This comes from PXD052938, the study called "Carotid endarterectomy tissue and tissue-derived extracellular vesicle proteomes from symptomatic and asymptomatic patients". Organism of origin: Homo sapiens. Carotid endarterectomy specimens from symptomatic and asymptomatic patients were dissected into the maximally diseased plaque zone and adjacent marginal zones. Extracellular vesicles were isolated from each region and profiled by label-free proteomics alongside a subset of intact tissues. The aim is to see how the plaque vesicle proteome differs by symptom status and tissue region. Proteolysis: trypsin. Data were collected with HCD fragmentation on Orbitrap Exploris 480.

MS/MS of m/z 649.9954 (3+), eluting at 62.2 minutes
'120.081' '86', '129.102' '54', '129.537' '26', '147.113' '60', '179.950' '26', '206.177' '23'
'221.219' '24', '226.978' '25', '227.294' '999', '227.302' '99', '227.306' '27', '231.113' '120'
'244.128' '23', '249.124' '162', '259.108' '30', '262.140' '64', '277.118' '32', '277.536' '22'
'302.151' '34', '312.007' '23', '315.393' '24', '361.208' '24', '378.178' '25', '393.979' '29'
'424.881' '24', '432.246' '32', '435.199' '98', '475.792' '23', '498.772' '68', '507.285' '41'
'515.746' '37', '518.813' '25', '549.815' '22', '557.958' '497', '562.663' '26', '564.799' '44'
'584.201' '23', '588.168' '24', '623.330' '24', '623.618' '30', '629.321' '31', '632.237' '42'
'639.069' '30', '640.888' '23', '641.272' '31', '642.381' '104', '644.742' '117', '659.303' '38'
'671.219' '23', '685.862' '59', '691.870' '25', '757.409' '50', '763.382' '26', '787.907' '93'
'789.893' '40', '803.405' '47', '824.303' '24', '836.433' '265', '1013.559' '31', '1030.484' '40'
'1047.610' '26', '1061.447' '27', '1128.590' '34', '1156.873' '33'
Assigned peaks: {"120.081": "immonium F", "129.102": "y1-H2O", "147.113": "y1", "244.128": "y2-H2O", "249.124": "a2", "259.108": "b2-H2O", "262.140": "y2", "277.118": "b2", "302.151": "int. FPG", "361.208": "y3", "432.246": "y4", "498.772": "y9-NH3++", "507.285": "y9++", "557.958": "y15+++", "564.799": "y10++", "629.321": "y11++", "642.381": "y6", "659.303": "int. PGFLEN[Deamidated]", "685.862": "y12++", "757.409": "y7", "787.907": "y14++", "836.433": "y15++", "1013.559": "y9", "1128.590": "y10"}
Sequence: EFPGFLEN[Deamidated]QKDPLAVDK (secure)
Modifications: deamidation on N8 | Theoretical neutral mass: 1946.9626 Da | Error: +0.9 ppm | Matched intensity: 45% | Cleavages seen: 12 of 16 | Protein's organism: Homo sapiens